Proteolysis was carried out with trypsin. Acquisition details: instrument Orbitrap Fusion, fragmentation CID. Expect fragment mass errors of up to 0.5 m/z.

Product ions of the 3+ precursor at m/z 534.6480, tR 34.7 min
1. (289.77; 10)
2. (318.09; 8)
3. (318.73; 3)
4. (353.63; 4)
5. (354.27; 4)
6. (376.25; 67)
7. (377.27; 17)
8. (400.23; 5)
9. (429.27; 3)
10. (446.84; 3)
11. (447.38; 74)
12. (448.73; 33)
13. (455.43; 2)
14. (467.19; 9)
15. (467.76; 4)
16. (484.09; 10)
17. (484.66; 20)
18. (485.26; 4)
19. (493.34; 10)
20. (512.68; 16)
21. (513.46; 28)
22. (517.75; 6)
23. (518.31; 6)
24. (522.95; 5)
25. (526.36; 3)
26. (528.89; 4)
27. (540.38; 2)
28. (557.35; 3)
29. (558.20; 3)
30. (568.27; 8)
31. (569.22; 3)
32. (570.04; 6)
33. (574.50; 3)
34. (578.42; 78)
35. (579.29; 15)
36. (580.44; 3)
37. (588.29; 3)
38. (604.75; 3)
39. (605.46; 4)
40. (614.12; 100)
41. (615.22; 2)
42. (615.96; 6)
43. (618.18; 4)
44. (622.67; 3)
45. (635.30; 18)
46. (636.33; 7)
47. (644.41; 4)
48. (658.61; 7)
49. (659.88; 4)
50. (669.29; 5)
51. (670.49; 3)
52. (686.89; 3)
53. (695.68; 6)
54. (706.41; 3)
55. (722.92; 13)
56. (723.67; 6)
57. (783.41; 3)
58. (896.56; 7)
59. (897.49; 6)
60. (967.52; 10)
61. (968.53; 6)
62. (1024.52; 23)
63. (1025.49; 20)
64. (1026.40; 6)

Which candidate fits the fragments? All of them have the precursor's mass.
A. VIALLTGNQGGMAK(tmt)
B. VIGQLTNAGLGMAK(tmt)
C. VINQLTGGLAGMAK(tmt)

(C)
Ion matches (b and y): 11 for A, 9 for B and 19 for C.

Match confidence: confident
Labelled peaks:
| m/z | ion |
|---|---|
| 614.12 | b13++ |
| 578.42 | y3 or b12++ |
| 447.38 | y2 |
| 376.25 | y1 |
| 448.73 | b9++ |
| 1024.52 | b11 |
| 484.66 | b10++ |
| 635.30 | y4 |
| 377.27 | y1 iso1 |
| 512.68 | b11++ |
| 967.52 | b10 |
| 289.77 | y3++ |
| 467.19 | y8++ |
| 568.27 | b5 |
| 636.33 | y4 iso1 |
| 896.56 | b9 |
| 968.53 | b10 iso1 |
| 517.75 | y9++ |
| 669.29 | b6 |
| 706.41 | y5 |
| 569.22 | b5 iso1 |
| 574.50 | y10++ |
| 783.41 | b8 |
| 429.27 | y2-H2O |